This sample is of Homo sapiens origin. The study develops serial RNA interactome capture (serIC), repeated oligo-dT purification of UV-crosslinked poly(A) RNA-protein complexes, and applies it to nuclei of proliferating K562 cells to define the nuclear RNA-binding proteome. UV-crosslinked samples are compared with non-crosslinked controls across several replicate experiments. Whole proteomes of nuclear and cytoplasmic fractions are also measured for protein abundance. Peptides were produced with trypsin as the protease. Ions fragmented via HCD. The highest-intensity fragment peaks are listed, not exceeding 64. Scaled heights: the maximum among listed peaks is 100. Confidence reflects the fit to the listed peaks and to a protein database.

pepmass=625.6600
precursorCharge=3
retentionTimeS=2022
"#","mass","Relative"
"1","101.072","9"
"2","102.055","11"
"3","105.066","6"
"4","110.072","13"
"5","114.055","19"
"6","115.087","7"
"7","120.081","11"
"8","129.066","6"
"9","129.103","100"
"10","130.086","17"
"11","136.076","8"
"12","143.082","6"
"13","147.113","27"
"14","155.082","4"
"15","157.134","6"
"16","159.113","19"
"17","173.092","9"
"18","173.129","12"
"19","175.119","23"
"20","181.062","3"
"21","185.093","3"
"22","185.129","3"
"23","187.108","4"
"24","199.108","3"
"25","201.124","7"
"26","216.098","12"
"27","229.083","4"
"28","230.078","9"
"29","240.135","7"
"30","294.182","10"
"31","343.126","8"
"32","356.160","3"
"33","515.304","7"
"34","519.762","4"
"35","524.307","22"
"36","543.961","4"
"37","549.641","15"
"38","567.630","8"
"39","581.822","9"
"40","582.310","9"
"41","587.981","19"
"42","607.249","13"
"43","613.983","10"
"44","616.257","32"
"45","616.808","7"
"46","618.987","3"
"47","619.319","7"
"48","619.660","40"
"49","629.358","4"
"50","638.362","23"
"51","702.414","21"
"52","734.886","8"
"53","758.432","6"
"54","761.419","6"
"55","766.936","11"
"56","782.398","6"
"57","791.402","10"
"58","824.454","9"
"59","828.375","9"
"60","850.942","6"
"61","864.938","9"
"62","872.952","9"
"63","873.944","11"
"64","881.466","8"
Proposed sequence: [Acetyl]-ADNEKLDNQRLKNFK [0.99]
Modifications: acetylation on the N-terminus
Formula: C80H131N25O27
Calculated mass: 1873.9646 Da
Precursor error: -3.4 ppm
Share of listed intensity explained: 57%
Observed mass: 1873.958 Da
Peak annotations: [(129.103, "y1-18"), (619.660, "p-18^3"), (147.113, "y1"), (638.362, "y10^2"), (524.307, "y8^2"), (702.414, "y11^2"), (587.981, "y14^3"), (114.055, "b1"), (130.086, "y1-17"), (549.641, "y13^3"), (102.055, "Imm-E"), (766.936, "y12^2"), (120.081, "Imm-F"), (294.182, "y2"), (791.402, "b13^2"), (864.938, "b14^2"), (101.072, "Imm-Q"), (828.375, "b7"), (872.952, "y14-17^2"), (581.822, "y9^2"), (881.466, "y14^2"), (343.126, "b3"), (782.398, "b13-18^2"), (629.358, "y10-18^2"), (229.083, "b2")]